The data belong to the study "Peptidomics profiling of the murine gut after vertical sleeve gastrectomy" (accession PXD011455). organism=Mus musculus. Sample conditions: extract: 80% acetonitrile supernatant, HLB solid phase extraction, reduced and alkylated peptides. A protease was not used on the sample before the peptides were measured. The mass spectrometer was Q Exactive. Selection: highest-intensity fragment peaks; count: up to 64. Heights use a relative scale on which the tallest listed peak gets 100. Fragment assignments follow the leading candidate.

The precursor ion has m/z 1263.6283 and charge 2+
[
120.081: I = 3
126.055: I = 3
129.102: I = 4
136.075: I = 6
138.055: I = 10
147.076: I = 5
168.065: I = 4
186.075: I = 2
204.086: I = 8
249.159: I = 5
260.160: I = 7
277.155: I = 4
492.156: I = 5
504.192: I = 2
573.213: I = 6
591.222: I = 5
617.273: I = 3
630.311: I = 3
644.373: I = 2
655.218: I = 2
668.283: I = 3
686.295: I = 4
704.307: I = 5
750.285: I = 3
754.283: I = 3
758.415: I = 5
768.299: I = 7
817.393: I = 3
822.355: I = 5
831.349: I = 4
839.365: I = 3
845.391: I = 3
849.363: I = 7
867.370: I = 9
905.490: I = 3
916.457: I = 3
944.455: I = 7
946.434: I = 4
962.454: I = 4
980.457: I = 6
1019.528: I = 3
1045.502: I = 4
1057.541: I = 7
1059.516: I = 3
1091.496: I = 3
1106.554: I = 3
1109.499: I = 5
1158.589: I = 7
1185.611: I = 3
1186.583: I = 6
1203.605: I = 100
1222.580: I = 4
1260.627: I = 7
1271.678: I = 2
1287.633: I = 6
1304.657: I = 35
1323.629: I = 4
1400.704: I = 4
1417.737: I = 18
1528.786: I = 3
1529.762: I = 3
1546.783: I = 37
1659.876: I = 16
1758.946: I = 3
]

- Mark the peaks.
  - 147.076: y1 +Q
- 260.160: y2 +I
- 644.373: y5 +REV
- 758.415: y6 +N
- 905.490: y7 +F
- 1019.528: y8 +N
- 1106.554: y9 +S
- 1203.605: y10 +P
- 1304.657: y11 +T
- 1417.737: y12 +L
- 1546.783: y13 +E
- 1659.876: y14 +I
- 1758.946: y15 +V
- 277.155: b2 +LY
- 768.299: b7
- 867.370: b8 +V
- 980.457: b9 +I
- 1109.499: b10 +E
- 1222.580: b11 +L
- 1323.629: b12 +T
- 1185.611: y10-H2O
- 1186.583: y10-NH3
- 1287.633: y11-NH3
- 1400.704: y12-NH3
- 1528.786: y13-H2O
- 1529.762: y13-NH3
- 750.285: b7-H2O
- 849.363: b8-H2O
- 962.454: b9-H2O
- 1091.496: b10-H2O
- 249.159: a2
- 120.081: immonium F
- 136.075: immonium Y

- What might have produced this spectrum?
  1. LYSSSDDVIELTPSNFNREVIQ (very strong)

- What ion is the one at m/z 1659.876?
  Identity of m/z 1659.876: y14 - the last 14 residues (IELTPSNFNREVIQ), charge 1+.

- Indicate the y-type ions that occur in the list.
  y1, y2, y5, y6, y7, y8, y9, y10, y11, y12, y13, y14 and y15.